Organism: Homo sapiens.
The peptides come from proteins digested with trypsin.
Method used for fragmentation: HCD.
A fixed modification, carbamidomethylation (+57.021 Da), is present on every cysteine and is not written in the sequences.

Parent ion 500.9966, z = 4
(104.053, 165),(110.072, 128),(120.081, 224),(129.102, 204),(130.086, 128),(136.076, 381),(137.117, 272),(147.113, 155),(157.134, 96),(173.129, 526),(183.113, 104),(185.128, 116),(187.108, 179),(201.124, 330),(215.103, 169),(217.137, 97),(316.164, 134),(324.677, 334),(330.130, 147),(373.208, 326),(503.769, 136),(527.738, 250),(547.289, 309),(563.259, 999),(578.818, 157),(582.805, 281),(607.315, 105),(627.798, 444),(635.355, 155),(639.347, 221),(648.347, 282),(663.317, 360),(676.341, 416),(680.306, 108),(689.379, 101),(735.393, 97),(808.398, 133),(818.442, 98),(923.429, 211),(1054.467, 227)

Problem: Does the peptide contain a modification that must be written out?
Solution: Modifications to report: none.

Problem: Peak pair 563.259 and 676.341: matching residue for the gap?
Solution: That is a gap of 113.082, so it matches leucine or isoleucine (L/I) (residue mass 113.084).

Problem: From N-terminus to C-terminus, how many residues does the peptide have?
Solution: Peptide length = 16 residues.

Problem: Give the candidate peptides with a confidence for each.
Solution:
1. YRENIASLMDKCFPEK	confident, 99%

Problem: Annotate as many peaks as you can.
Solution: 104.053 M immonium; 120.081 F immonium; 129.102 y1-H2O; 130.086 y1-NH3; 136.076 Y immonium; 147.113 y1; 157.134 internal IA-CO; 173.129 internal SL-CO; 183.113 internal SL-H2O; 185.128 internal IA; 187.108 y3 2+; 201.124 internal SL; 373.208 y3; 527.738 y8 2+; 563.259 b4; 627.798 y10 2+; 648.347 a5; 663.317 y11 2+; 676.341 b5; 680.306 y5; 808.398 y6; 923.429 y7; 1054.467 y8

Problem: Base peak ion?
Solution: What appears at m/z 563.259 is b4, namely the first 4 residues (YREN), charge 1+.

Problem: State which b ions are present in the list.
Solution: b4 and b5.

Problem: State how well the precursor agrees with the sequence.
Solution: The theoretical m/z is 500.9947, which gives an error of +3.9 ppm.